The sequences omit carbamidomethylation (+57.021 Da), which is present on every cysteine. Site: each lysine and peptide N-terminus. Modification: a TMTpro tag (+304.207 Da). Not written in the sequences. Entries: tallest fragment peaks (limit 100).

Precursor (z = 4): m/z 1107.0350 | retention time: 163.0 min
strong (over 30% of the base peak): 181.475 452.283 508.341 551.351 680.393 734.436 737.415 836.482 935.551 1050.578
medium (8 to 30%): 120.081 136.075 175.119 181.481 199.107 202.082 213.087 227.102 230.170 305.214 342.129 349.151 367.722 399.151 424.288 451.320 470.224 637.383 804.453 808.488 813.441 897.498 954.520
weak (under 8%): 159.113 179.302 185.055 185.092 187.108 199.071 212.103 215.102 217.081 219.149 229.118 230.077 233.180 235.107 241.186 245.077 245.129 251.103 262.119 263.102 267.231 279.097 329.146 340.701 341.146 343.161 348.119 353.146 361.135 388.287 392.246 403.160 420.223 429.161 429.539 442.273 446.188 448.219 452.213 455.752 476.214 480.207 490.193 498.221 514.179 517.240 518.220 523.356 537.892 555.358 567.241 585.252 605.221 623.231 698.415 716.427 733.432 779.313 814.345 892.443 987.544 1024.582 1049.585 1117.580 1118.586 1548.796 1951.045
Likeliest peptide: FVEGVVDPEDGVSGTDFDYSVSNFVDNLYGYPEGK
Match probability: 0.90
Modifications: only the fixed ones; Chemical formula: C188[13C]14H292N40[15N]4O67; Precursor mass error: -0.8 ppm; Order taken from the database: P8-L28
Fragment matches: 734.436 y4, 1050.578 b7, 737.415 b4, 836.482 b5, 508.341 y2, 452.283 b1, 551.351 b2, 680.393 b3, 935.551 b6, 136.075 imm. Y, 342.129 int DPE, 305.214 intact tag, 808.488 a5, 227.102 int PE, 451.320 y1, 120.081 imm. F, 199.107 int PE-CO, 367.722 y4(2+), 637.383 y3, 399.151 int PEDG, 213.087 int DP, 954.520 y6, 424.288 a1, 897.498 y5, 349.151 int SNF, 202.082 int SN, 1118.586 y7 isotope, 1117.580 y7, 235.107 int DF-CO, 329.146 int VDN, 185.092 int DP-CO, 343.161 int DNL, 523.356 a2, 217.081 int TD, 230.077 int DN, 585.252 int PEDGVS, 448.219 int VSNF, 498.221 int PEDGV, 263.102 int DF, 361.135 int SGTD, 215.102 int VD, 187.108 int VS, 476.214 int NFVD, 199.071 int TD-H2O, 279.097 int DY, 159.113 int VS-CO, 251.103 int YS, 716.427 y4-H2O, 262.119 int NF, 229.118 int VE, 245.077 int ED

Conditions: Organisms in this study: Homo sapiens and Mus musculus. Conditions of this sample: run type: fraction series; material: hippocampus; tmt channels: wild type and Crbn knockout mice (4 each); fraction: 7. Digestion was done with trypsin. Instrument used: Orbitrap Eclipse. Fragmentation used: HCD.